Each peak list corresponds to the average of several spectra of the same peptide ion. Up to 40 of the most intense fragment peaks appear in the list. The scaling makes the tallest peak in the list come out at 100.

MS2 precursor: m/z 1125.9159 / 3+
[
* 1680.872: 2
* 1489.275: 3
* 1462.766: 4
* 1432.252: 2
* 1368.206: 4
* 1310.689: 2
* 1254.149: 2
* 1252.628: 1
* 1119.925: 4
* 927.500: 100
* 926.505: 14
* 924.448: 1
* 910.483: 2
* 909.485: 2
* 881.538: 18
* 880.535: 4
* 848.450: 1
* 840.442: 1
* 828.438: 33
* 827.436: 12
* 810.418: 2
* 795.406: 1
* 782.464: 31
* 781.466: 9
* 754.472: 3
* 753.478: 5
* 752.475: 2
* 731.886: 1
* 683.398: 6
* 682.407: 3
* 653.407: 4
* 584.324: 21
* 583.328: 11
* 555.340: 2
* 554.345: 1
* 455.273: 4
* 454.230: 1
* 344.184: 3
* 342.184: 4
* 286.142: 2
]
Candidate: EGVINKDINGVVRWDFAPLQSLELEAGYSR, fairly confident, 90%
Mods: none
Formula: C151H235N41O47
Calculated mass: 3374.7259 Da
Share of listed intensity explained: 9%
Cleavages seen: 11 of 29
Source protein: Ferrienterobactin receptor (fepA, P05825)
Position in protein: 248-277
Residues the ladder does not order: E1-V3, N9-D15, F16-A17, P18-L19, Q20-L22, L24-R30
Matched peaks: y24++ = 1368.206; p-H2O+++ = 1119.925; y13 = 1462.766; y26++ = 1489.275; b3 = 286.142; y23++ = 1310.689; y22++ = 1254.149; y15 = 1680.872; y25++ = 1432.252; b15++ = 848.450; y13++ = 731.886; y8 = 924.448; y7 = 795.406; y11 = 1252.628

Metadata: The sample analysed here came from Escherichia coli. Fragmentation | HCD.